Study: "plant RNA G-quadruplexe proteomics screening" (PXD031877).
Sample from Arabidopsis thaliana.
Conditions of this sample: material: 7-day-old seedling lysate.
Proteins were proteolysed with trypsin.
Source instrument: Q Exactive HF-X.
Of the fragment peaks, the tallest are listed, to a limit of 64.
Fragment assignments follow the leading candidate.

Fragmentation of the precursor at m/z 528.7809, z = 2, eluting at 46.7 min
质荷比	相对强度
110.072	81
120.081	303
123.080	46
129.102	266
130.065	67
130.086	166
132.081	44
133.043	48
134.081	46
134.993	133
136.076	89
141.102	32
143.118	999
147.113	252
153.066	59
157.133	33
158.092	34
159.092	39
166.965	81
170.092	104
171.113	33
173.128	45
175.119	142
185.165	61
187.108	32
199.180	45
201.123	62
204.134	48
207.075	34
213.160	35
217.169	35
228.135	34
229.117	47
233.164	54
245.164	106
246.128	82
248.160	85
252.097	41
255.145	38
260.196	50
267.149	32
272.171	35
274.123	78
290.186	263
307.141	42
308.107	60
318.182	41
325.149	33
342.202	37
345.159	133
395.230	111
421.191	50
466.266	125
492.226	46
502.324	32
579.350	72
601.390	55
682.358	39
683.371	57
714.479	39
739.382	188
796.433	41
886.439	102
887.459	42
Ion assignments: 147.113 is y1; 248.160 is y2; 395.230 is y3; 466.266 is y4; 579.350 is y5; 739.382 is y6; 171.113 is b1; 318.182 is b2; 129.102 is y1-H2O; 130.086 is y1-NH3; 143.118 is a1; 290.186 is a2; 246.128 is internal C(+57.02)I-CO; 274.123 is internal C(+57.02)I; 308.107 is internal FC(+57.02); 345.159 is internal C(+57.02)IA; 421.191 is internal FC(+57.02)I; 492.226 is internal FC(+57.02)IA; 120.081 is imm(F); 133.043 is imm(C(cam))
Best match: (+57.02)-LFC(+57.02)IAFTK
Posterior probability: 0.85
Formula: C50H77N11O12S
Monoisotopic mass: 1055.5474 Da
Backbone bonds with an ion: 7 of 7
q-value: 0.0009
From protein: Small ribosomal subunit protein eS1z (RPS3AA, Q9CAV0)
Organism: Arabidopsis thaliana